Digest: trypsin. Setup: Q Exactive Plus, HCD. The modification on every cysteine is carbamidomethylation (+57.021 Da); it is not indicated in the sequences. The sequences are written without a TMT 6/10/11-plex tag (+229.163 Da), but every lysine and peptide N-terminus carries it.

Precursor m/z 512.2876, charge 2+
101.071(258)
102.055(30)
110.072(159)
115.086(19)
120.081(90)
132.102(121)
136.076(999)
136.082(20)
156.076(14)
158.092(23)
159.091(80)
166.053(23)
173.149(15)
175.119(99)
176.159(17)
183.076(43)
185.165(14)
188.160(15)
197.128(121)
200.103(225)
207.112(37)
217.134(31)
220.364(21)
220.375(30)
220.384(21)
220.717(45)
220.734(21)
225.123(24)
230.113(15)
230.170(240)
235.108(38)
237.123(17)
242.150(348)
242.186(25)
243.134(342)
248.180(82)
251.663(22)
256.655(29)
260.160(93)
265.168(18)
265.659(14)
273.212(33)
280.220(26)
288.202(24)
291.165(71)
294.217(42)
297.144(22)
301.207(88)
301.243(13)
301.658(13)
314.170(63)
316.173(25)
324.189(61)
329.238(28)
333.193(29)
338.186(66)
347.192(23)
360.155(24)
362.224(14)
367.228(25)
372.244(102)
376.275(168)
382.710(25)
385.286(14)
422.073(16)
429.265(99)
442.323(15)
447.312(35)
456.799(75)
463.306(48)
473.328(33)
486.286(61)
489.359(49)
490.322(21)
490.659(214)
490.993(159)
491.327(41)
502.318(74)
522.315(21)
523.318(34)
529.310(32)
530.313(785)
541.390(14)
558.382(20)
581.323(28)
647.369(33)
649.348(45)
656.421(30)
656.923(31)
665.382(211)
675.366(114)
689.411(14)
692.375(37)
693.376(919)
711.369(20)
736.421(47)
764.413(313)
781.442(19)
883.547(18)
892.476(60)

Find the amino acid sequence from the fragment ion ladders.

Precursor record: m/z 512.2876 | charge 2+ | neutral mass 1022.561 Da.

b ions in order from the N-terminus, measured from a proton (1.007):
b1 301.207: +300.200 = A with the terminal +229.16
b2 372.244: +71.037 = A
b3 429.265: +57.021 = G
b4 530.313: +101.048 = T
b5 693.376: +163.063 = Y
b6 764.413: +71.037 = A
b7 892.476: +128.063 = Q
Gap from the last b ion to MH+ - H2O: 113.08 = L/I

Record: peptide AAGTYAQL, matched; mass 1022.560 Da, calculated. Caveat: nothing in these steps tells L from I.

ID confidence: 0.99
Fragment matches: y1 at 132.102 | y2 at 260.160 | b1 at 301.207 | b2 at 372.244 | b3 at 429.265 | b4 at 530.313 | b5 at 693.376 | b6 at 764.413 | b7 at 892.476 | y2-H2O at 242.150 | y2-NH3 at 243.134 | y3-NH3 at 314.170 | b5-H2O at 675.366 | a1 at 273.212 | a4 at 502.318 | a5 at 665.382 | a6 at 736.421 | int(AQ) at 200.103 | int(YA-CO) at 207.112 | int(AGT) at 230.113 | int(YA) at 235.108 | imm Q at 101.071 | imm Y at 136.076 | cleaved tag at 230.170